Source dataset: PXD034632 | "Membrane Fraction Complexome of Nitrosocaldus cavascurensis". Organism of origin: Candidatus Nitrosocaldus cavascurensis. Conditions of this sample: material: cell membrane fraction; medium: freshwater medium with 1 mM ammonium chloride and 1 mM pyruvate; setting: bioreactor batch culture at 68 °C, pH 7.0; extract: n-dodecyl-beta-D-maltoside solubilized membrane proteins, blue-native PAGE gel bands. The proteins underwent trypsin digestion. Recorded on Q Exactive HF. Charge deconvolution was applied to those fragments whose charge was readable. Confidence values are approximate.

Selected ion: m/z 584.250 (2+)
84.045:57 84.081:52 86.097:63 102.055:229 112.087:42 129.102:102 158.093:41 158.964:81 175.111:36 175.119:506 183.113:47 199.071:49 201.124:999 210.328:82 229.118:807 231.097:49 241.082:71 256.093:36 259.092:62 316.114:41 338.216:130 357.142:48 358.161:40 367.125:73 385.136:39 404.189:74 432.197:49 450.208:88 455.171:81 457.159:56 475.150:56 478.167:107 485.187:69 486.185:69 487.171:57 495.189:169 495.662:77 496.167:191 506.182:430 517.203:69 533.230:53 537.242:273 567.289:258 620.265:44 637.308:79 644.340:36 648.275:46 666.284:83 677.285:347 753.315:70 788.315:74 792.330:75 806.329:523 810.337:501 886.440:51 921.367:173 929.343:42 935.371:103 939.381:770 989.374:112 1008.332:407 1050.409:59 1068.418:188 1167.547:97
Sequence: VEEGSESGW(+31.99)R
How sure: probable
Alternative assignments: none in contention
Modified residues: dioxidation on W9
Calculated monoisotopic mass: 1166.4840 Da
Backbone bonds with an ion: 8 of 9
Protein: DUF432 domain-containing protein (NCAV_1319, A0A2K5AS74)
Observed mass: 1166.485 Da
Stretches of unproven order: G8-W9
Assigned peaks: a2+ at 201.12 | b2+ at 229.12 | y8+ at 939.38 | y1+ at 175.12 | y7+ at 810.34 | y4+ at 537.24 | immonium E at 102.06 | y9+ at 1068.42 | y8-H2O+ at 921.37 | y3+ at 450.21 | y5+ at 666.28 | y7-H2O+ at 792.33 | EE-H2O internal at 241.08 | y6+ at 753.32 | EE internal at 259.09 | y9-H2O+ at 1050.41 | immonium E-H2O at 84.05 | EE-CO internal at 231.10 | y3-H2O+ at 432.20 | y5-H2O+ at 648.28 | immonium R-NH3 at 112.09 | y1-NH3+ at 158.09 | EEG internal at 316.11 | b3+ at 358.16